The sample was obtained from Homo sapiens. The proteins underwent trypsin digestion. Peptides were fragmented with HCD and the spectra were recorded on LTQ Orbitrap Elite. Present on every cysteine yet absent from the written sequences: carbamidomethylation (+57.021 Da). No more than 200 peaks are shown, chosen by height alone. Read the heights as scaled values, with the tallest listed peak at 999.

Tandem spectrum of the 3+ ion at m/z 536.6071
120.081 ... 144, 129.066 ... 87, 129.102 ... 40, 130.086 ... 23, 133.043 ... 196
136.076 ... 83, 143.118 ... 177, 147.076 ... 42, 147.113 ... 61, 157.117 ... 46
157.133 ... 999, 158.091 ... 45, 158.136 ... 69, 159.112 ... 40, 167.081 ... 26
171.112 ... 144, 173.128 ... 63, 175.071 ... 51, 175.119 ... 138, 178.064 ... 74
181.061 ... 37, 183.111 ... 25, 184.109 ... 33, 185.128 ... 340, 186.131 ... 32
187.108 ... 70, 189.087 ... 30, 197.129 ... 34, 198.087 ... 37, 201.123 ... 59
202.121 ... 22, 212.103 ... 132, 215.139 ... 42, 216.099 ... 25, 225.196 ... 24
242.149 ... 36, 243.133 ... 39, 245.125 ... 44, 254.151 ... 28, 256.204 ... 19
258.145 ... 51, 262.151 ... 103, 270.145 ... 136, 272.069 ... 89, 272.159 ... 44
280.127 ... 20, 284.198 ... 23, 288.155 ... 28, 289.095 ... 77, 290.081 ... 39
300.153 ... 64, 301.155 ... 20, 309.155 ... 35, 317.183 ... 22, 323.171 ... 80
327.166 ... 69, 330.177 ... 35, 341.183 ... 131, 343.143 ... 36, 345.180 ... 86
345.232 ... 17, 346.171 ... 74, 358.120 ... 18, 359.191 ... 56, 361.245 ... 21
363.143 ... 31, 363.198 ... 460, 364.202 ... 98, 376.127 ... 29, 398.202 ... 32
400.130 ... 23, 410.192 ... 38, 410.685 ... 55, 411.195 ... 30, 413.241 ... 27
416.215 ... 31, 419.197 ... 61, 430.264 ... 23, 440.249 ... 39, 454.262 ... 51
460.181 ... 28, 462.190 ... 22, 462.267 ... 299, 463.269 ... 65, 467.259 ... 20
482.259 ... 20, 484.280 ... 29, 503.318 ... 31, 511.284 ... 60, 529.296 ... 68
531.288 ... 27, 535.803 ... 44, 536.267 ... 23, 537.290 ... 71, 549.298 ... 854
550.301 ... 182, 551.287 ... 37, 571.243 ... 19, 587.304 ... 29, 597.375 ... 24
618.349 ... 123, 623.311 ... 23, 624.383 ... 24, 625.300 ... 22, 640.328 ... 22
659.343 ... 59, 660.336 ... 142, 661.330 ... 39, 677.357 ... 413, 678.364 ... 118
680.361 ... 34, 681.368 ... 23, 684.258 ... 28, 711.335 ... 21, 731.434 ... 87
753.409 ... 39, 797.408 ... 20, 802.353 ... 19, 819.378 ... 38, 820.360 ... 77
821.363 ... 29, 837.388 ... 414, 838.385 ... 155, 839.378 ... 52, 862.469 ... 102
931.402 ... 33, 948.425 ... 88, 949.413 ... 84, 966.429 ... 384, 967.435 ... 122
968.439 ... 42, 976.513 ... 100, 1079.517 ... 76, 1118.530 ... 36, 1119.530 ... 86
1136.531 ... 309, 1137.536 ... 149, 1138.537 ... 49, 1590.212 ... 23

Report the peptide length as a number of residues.
Number of residues: 15.

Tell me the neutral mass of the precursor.
1606.799 Da = 3 × (m/z − 1.00728).

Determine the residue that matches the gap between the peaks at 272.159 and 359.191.
Observed 87.032, residue mass 87.032, matched to serine (S).

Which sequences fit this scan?
* AISSIGLECQSVTSR, probability 0.99

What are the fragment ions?
175.119 y1 +R, 262.151 y2 +S, 363.198 y3 +T, 462.267 y4 +V, 549.298 y5 +S, 677.357 y6 +Q, 837.388 y7 +C, 419.197 y7^2, 966.429 y8 +E, 1079.517 y9 +L, 1136.531 y10 +G, 185.128 b2 +AI, 272.159 b3 +S, 359.191 b4 +S, 529.296 b6 +IG, 158.091 y1-NH3, 245.125 y2-NH3, 346.171 y3-NH3, 531.288 y5-H2O, 659.343 y6-H2O, 660.336 y6-NH3, 330.177 y6-H2O^2, 819.378 y7-H2O, 820.360 y7-NH3, 410.192 y7-H2O^2, 410.685 y7-NH3^2, 948.425 y8-H2O, 1118.530 y10-H2O, 254.151 b3-H2O, 341.183 b4-H2O, 454.262 b5-H2O, 511.284 b6-H2O, 753.409 b8-H2O, 157.133 a2, 143.118 int(IG-CO), 147.076 int(SS-CO), 159.112 int(SV-CO), 171.112 int(IG), 173.128 int(IS-CO), 175.071 int(SS), 183.111 int(IS-H2O), 187.108 int(SV), 189.087 int(TS), 198.087 int(QS-H2O), 201.123 int(IS), 215.139 int(LE-CO), 216.099 int(QS), 243.133 int(LE), 258.145 int(SIG), 270.145 int(ISS-H2O), 272.069 int(EC-H2O), 284.198 int(IGL), 288.155 int(ISS), 289.095 int(CQ), 290.081 int(EC), 300.153 int(GLE), 358.120 int(CQS-H2O), 376.127 int(CQS), 413.241 int(IGLE), 416.215 int(QSVT), 133.043 immonium C(cam), 158.136 a2+i, 186.131 b2+i, 301.155 int(GLE)+i, 364.202 y3+i, 463.269 y4+i, 550.301 y5+i, 678.364 y6+i, 821.363 y7-NH3+i, 838.385 y7+i, 967.435 y8+i, 968.439 y8+2i, 1137.536 y10+i, 1138.537 y10+2i

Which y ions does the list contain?
y1, y2, y3, y4, y5, y6, y7, y8, y9 and y10.